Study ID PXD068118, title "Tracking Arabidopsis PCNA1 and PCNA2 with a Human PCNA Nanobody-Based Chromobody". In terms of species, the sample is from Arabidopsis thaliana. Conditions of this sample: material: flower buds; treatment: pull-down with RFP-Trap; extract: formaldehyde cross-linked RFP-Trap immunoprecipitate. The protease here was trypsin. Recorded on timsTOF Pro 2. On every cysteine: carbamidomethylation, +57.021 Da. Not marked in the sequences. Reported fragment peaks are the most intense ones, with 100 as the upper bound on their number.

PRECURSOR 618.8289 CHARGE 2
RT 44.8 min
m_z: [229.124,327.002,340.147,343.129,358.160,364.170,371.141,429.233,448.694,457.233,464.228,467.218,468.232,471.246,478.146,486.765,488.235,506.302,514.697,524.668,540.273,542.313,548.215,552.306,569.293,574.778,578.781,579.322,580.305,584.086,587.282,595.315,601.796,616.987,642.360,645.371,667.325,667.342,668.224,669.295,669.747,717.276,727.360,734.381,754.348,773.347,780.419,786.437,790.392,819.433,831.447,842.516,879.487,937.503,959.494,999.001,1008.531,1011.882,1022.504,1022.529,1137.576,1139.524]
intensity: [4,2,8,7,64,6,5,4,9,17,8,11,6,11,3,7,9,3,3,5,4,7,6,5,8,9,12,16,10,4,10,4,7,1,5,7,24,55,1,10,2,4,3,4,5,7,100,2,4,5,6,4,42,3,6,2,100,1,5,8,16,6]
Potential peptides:
#1 VEEVLSLYER - very strong
Modifications: none | Molecular formula: C55H89N13O19 | Calculated mass: 1235.6398 Da
Interpreted peaks: b(3)-H2O+ at 340.147 | b(3)+ at 358.160 | a(4)+ at 429.233 | b(4)+ at 457.233 | y(3)+ at 467.218 | internal EEVL at 471.246 | b(5)-H2O+ at 552.306 | y(9)++ at 569.293 | y(4)+ at 580.305 | y(5)+ at 667.342 | y(6)+ at 780.419 | y(7)+ at 879.487 | y(8)+ at 1008.531 | y(9)+ at 1137.576